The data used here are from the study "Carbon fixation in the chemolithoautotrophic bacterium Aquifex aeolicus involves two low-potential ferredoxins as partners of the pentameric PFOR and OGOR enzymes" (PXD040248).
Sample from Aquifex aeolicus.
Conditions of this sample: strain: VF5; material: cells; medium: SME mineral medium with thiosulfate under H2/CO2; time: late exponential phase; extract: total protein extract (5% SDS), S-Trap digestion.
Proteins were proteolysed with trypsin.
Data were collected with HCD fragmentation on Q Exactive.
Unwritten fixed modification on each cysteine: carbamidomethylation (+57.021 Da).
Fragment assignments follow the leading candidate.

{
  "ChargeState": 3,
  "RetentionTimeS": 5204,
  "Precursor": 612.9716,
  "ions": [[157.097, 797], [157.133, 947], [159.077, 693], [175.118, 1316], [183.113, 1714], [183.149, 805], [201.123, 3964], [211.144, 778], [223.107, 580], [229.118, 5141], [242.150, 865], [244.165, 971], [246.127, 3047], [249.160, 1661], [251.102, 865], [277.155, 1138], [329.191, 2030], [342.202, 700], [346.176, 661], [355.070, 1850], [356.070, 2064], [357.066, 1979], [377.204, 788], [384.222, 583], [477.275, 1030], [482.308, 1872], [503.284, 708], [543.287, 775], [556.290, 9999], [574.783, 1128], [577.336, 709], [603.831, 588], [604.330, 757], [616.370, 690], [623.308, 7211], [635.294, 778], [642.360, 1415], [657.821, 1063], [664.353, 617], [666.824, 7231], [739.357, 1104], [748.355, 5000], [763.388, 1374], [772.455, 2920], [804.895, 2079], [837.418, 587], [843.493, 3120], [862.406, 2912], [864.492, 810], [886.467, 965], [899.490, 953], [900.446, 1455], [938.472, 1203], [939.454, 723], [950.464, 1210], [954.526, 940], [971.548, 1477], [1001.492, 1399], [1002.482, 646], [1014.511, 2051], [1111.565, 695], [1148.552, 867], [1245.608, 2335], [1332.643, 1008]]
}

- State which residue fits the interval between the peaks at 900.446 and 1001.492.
  The interval measures 101.046 and matches threonine (T), residue mass 101.048.

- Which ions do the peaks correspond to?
  377.20 = y3 +TEK, 635.29 = y5 +EE, 763.39 = y6 +K, 900.45 = y7 +H, 1001.49 = y8 +T, 1148.55 = y9 +F, 574.78 = y9 2+, 1245.61 = y10 +P, 623.31 = y10 2+, 1332.64 = y11 +S, 666.82 = y11 2+, 748.36 = y12 2+ +Y, 804.90 = y13 2+ +I, 862.41 = y14 2+ +D, 229.12 = b2 +LD, 342.20 = b3 +I, 739.36 = y12-H2O 2+, 657.82 = b11-NH3 2+, 201.12 = a2, 223.11 = YS-CO internal, 249.16 = IY-CO internal, 251.10 = YS internal, 277.16 = IY internal, 346.18 = PFT internal

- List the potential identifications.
  LDIYSPFTHKEETEK, 99%

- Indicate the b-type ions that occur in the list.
  b2 and b3.